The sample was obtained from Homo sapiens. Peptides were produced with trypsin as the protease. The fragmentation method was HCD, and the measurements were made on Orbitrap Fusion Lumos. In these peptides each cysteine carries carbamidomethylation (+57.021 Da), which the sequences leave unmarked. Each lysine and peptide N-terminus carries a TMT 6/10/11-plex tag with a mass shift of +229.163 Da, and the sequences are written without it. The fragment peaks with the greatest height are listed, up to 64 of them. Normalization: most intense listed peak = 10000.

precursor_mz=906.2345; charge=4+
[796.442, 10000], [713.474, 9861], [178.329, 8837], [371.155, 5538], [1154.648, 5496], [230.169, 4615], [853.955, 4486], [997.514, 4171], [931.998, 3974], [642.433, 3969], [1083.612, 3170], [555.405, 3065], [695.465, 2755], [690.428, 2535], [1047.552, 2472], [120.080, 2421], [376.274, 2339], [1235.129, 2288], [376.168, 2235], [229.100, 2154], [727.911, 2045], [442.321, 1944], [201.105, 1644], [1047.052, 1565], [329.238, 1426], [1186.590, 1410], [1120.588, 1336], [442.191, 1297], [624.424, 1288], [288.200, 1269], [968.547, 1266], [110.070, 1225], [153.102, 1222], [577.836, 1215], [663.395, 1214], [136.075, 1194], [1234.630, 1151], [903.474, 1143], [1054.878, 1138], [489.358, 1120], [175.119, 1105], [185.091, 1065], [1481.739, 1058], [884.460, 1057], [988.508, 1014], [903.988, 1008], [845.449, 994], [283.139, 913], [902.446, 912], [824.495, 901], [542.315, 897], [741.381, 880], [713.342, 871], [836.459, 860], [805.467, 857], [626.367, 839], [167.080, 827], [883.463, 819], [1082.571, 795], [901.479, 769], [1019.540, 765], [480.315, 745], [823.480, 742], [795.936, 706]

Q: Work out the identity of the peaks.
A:
  376.274 y(1)
  489.358 y(2)
  690.428 y(4)
  805.467 y(5)
  663.395 y(7)++
  727.911 y(8)++
  796.442 y(9)++
  853.955 y(10)++
  931.998 y(12)++
  997.514 y(13)++
  1047.052 y(14)++
  1120.588 y(15)++
  1234.630 y(17)++
  329.238 b(1)
  442.321 b(2)
  555.405 b(3)
  642.433 b(4)
  713.474 b(5)
  1083.612 b(9)
  1154.648 b(10)
  845.449 y(10)-NH3++
  988.508 y(13)-H2O++
  1481.739 y(23)-H2O++
  624.424 b(4)-H2O
  695.465 b(5)-H2O
  167.080 int. PS-H2O
  185.091 int. PS
  201.105 int. PM-CO
  229.100 int. PM
  371.155 int. PSAD
  376.168 int. PMF
  442.191 int. PSADA
  110.070 Imm-H
  120.080 Imm-F
  136.075 Imm-Y
  230.169 intact tag
  1047.552 y(14)++ M+1
  1235.129 y(17)++ M+1

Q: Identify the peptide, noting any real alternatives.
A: VIISAPSADAPMFVMGVN(deam)HEKYDNSLK
Match probability: 98%
Close rivals: none

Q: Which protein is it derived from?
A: Glyceraldehyde-3-phosphate dehydrogenase (GAPDH, P04406), residues 119 to 145.

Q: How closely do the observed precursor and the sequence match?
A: The error is -2.8 ppm relative to the theoretical m/z of 906.2371.

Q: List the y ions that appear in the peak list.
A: y1, y2, y4, y5, y7, y8, y9, y10, y12, y13, y14, y15 and y17.